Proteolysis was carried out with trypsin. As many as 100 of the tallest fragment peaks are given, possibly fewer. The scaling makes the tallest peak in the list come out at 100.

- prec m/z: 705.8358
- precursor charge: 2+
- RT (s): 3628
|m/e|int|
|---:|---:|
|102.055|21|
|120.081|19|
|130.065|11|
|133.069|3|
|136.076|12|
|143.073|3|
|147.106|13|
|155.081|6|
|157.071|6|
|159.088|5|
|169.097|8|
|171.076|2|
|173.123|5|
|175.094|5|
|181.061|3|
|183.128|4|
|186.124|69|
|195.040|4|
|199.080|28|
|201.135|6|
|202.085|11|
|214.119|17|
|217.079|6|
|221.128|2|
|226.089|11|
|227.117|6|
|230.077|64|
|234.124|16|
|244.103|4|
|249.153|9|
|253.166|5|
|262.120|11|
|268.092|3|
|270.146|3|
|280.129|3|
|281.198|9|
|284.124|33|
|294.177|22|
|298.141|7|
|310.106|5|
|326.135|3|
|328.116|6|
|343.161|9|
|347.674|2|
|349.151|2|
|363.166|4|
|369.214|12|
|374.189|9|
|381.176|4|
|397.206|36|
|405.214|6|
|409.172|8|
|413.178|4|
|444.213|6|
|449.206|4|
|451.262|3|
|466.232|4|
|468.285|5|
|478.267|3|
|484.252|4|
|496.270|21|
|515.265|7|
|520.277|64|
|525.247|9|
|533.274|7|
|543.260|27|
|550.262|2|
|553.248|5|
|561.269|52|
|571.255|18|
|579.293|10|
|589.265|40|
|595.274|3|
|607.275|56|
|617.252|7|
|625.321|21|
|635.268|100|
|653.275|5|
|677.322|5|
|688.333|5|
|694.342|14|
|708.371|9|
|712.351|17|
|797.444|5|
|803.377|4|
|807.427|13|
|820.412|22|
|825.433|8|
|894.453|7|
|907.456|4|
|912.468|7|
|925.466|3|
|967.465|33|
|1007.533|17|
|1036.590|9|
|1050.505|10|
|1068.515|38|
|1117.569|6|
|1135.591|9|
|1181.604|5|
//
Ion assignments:
* 294.177 = y2
* 520.277 = y4
* 820.412 = y6
* 967.465 = y7
* 1068.515 = y8
* 1181.604 = y9
* 230.077 = b2
* 343.161 = b3
* 444.213 = b4
* 405.214 = y3-H2O
* 803.377 = y6-NH3
* 1050.505 = y8-H2O
* 326.135 = b3-NH3
* 202.085 = a2
* 363.166 = int TFN
* 102.055 = imm. E
* 120.081 = imm. F
Top hit: DNLTFNWPEFK
Match probability: 0.99
Modified residues: none
Molecular formula: C67H91N15O19
Calculated mass: 1409.6616 Da
Error: -3.2 ppm
Cleavages seen: 6 of 10
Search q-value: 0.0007
Precursor neutral mass: 1409.657 Da
Residues the ladder does not order: D1-N2, N6-W7, P8-E9, F10-K11